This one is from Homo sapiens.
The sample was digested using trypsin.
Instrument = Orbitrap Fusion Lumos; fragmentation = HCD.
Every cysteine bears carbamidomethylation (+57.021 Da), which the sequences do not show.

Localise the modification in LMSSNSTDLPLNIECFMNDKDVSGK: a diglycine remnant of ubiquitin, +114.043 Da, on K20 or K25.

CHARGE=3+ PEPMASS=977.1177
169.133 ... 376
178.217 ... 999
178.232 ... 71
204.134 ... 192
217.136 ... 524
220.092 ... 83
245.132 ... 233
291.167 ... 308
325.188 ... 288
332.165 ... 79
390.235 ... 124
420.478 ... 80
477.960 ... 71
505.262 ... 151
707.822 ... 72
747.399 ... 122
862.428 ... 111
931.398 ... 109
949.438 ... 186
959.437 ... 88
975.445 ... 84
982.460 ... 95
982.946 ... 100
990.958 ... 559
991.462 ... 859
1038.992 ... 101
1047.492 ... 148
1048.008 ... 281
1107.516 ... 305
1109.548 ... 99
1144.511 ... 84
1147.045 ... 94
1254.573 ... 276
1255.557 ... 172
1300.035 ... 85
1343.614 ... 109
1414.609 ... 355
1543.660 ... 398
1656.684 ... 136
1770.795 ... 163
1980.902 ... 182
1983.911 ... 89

LMSSNSTDLPLNIECFMNDK(+114.04)DVSGK, modified at K20. With the modification on K20 there is a fit to y2+ at 204.134, y3+ at 291.167 and y5+ at 505.262; with it on K25 there is not.

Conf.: 99%
Peak identities:
204.134 → y2+
291.167 → y3+
390.235 → y4+
505.262 → y5+
747.399 → y6+
862.428 → y7+
1107.516 → y9+
1254.573 → y10+
1414.609 → y11+
707.822 → y11++
1543.660 → y12+
1770.795 → y14+
1980.902 → y16+
990.958 → y16++
1047.492 → y17++
245.132 → b2+
332.165 → b3+
949.438 → b9+
959.437 → y8-NH3+
982.460 → y16-NH3++
1038.992 → y17-NH3++
1147.045 → y19-NH3++
217.136 → a2+
325.188 → internal PLN
991.462 → y16++ isotope